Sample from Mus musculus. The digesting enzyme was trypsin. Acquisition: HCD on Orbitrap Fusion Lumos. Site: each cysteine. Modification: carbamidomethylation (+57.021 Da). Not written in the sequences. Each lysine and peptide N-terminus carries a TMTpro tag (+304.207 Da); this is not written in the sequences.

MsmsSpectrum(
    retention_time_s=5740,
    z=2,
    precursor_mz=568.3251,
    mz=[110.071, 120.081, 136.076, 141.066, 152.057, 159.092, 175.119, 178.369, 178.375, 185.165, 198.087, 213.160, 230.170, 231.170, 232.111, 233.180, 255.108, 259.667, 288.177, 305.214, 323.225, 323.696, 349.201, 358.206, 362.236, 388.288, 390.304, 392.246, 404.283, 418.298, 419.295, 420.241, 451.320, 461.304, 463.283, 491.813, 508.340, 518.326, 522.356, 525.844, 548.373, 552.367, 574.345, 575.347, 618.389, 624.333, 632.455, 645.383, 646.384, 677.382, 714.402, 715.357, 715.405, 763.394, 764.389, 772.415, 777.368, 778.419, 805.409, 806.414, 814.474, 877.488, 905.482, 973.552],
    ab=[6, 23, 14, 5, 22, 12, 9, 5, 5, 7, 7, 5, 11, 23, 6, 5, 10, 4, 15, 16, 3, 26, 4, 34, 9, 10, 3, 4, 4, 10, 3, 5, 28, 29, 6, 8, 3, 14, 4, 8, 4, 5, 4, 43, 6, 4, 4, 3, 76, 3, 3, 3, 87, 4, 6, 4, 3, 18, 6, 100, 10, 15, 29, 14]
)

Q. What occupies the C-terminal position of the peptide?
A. Valine (V).

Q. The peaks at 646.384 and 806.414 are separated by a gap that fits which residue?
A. Taking the difference yields 160.030, in agreement with cysteine (C) with carbamidomethylation, residue mass 160.031.

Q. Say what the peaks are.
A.
213.160,y2-H2O
231.170,y2
305.214,intact tag
362.236,b1
461.304,b2
518.326,b3
575.347,b4
618.389,a5
646.384,b5
778.419,a6
806.414,b6
877.488,a7
905.482,b7

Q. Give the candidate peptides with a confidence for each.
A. GVGGACVLV
Confidence: very high

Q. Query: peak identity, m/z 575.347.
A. The ion observed at m/z 575.347 is b4. It represents the first 4 residues (GVGG), charge 1+.